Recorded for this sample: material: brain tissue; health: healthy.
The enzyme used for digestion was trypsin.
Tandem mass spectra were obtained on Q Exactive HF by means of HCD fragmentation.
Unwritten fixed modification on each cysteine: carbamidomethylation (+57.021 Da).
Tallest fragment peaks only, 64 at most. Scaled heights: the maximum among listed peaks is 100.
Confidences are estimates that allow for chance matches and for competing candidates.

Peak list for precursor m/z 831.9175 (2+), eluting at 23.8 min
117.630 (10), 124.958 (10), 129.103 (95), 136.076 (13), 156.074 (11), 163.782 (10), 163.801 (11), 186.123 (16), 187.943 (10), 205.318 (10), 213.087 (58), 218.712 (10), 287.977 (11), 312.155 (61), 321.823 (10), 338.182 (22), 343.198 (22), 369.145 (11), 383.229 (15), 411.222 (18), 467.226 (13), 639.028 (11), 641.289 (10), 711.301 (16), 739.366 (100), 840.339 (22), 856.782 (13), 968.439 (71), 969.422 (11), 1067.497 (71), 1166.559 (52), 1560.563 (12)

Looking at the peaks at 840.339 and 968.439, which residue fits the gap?
Spacing 128.100 -> lysine (K), residue mass 128.095.

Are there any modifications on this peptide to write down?
No.

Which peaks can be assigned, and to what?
[(136.076, "Imm-Y"), (186.123, "b2"), (213.087, "internal-PD"), (312.155, "internal-PDV"), (338.182, "y2"), (411.222, "internal-PDVV"), (467.226, "y3"), (711.301, "y5"), (739.366, "y12(2+)"), (840.339, "y6"), (968.439, "y7"), (1067.497, "y8"), (1166.559, "y9")]

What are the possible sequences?
GKPDVVVKEDEEYR, confident, 99%